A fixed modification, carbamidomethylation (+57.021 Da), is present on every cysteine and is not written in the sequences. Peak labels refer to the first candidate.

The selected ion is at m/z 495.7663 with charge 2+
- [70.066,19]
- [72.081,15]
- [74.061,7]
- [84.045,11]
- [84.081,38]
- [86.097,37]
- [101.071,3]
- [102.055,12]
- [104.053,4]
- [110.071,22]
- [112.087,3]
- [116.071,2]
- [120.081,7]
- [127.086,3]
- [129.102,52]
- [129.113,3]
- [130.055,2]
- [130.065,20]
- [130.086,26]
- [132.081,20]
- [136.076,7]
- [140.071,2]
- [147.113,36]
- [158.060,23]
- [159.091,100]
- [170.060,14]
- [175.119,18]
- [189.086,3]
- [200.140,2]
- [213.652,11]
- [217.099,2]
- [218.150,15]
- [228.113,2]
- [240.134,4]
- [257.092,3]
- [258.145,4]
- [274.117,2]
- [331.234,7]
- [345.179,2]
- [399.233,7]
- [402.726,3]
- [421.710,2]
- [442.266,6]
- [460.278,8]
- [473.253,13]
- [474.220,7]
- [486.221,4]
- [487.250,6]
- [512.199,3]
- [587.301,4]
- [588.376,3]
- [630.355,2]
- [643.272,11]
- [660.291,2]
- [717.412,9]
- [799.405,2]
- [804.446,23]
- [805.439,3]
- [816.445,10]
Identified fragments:
* 84.045 = imm. E-H2O
* 84.081 = imm. K-NH3
* 86.097 = imm. L/I
* 102.055 = imm. E
* 129.102 = y(1)-H2O+
* 130.086 = y(1)-NH3+
* 147.113 = y(1)+
* 159.091 = imm. W
* 200.140 = y(2)-H2O+
* 218.150 = y(2)+
* 240.134 = int(EK-H2O)
* 258.145 = int(EK)
* 274.117 = b(2)+
* 331.234 = y(3)+
* 345.179 = int(SEK)
* 402.726 = y(7)++
* 442.266 = y(4)-H2O+
* 460.278 = y(4)+
* 474.220 = int(SEKE)
* 487.250 = prec-NH3++
* 588.376 = y(5)+
* 643.272 = b(5)-NH3+
* 660.291 = b(5)+
* 717.412 = y(6)+
* 804.446 = y(7)+
Putative IDs:
  WSEKEIAK (high, 99%)
Modifications: none
Chemical formula: C45H71N11O14
Theoretical neutral mass: 989.5182 Da
Error: -0.2 ppm
Cleavages seen: 7 of 7
Taxon: Dreissena polymorpha
Measured neutral mass: 989.518 Da

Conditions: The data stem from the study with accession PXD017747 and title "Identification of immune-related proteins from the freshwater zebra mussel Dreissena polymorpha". Organism of origin: Dreissena polymorpha. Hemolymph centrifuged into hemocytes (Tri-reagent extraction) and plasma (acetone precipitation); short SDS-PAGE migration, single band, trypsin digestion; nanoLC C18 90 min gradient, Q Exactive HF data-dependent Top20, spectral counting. Digestion of the proteins employed trypsin. The spectra were recorded on Q Exactive HF.